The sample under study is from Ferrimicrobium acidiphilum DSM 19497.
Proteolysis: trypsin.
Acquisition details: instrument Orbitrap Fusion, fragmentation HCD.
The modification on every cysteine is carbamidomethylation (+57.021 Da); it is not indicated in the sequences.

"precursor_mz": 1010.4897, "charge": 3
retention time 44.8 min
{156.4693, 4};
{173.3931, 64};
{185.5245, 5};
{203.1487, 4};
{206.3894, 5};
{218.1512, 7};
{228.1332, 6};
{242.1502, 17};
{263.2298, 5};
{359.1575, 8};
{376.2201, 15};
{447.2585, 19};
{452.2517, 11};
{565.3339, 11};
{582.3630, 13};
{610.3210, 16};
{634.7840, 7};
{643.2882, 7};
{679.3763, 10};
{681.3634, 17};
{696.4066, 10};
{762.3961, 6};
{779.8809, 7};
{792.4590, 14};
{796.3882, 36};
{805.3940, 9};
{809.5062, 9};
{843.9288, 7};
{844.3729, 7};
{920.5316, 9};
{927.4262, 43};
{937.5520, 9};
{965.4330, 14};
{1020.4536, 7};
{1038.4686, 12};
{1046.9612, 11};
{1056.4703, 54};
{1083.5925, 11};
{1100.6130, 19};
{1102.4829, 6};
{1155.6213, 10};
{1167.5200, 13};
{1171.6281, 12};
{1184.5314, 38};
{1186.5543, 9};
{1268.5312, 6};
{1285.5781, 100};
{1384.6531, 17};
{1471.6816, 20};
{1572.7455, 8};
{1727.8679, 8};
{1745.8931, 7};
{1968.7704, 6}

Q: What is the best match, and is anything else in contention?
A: GLALNLNLQYAN(+0.98)GNTSVTQEMDAYASAAK (85%); GLALNLNLQYANGN(+0.98)TSVTQEMDAYASAAK (10%)
The doubt is over which residue is modified.

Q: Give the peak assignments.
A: {"y12": 1285.5781, "y10": 1056.4703, "y9": 927.4262, "y11": 1184.5314, "y8": 796.3882, "y14": 1471.6816, "y5": 447.2585, "b10": 1100.6130, "y7": 681.3634, "b3": 242.1502, "y13": 1384.6531, "y6": 610.3210, "y4": 376.2201, "y19^2": 965.4330, "b8-NH3": 792.4590, "b6": 582.3630, "y10-H2O": 1038.4686, "b6-NH3": 565.3339, "y20^2": 1046.9612, "b5-NH3": 452.2517, "b10-NH3": 1083.5925, "b7-NH3": 679.3763, "b7": 696.4066, "b9": 937.5520, "b9-NH3": 920.5316, "b17-NH3": 1727.8679, "internal-TQE": 359.1575, "y12-NH3^2": 634.7840, "y2": 218.1512, "y12^2": 643.2882, "y21-NH3^2": 1102.4829, "internal-LN": 228.1332}

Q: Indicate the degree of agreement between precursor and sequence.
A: Computed m/z 1010.4889, giving +0.8 ppm error.